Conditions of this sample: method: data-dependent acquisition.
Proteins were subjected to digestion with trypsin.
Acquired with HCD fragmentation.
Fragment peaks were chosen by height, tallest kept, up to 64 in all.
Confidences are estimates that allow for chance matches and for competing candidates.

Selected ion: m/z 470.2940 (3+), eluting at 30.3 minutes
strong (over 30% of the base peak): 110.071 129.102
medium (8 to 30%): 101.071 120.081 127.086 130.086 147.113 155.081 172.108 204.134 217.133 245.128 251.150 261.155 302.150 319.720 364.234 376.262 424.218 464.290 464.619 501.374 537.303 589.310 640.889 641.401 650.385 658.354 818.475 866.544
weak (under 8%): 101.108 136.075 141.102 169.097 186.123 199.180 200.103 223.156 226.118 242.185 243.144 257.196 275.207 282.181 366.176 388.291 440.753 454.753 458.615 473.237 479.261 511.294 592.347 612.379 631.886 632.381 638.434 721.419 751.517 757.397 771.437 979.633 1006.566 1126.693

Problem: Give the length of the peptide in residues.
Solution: The peptide has 12 residues.

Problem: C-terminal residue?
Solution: Lysine [K].

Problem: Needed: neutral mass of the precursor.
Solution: Evaluating 3 × (m/z − 1.00728) gives 1407.860 Da.

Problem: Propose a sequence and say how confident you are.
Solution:
  KGPFIDLHLLKK (0.99)

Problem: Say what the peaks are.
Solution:
101.108	a_1
110.071	imm H
120.081	imm F
127.086	int. GP-CO
129.102	y_1-H2O
130.086	y_1-NH3
147.113	y_1
155.081	int. GP
169.097	b_2-NH3
186.123	b_2
217.133	int. PF-CO
223.156	int. LH-CO
242.185	int. LK
245.128	int. PF
251.150	int. LH
257.196	y_2-H2O
275.207	y_2
302.150	int. GPF
319.720	y_5++
364.234	int. LHL
366.176	int. DLH
376.262	y_6++
388.291	y_3
454.753	b_8++
464.290	precursor-H2O+++
464.619	precursor-NH3+++
473.237	int. PFID
479.261	int. IDLH
501.374	y_4
511.294	b_9++
612.379	y_10++
631.886	b_11++
632.381	y_11-NH3++
638.434	y_5
640.889	y_11++
658.354	b_6
751.517	y_6
771.437	b_7
866.544	y_7
979.633	y_8
1126.693	y_9

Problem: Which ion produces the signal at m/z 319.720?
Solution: The peak at m/z 319.720 is the ion y_5++, which here means the last 5 residues (HLLKK), charge 2+.

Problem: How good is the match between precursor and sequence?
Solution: A theoretical m/z of 470.2940 puts the error at 0.0 ppm.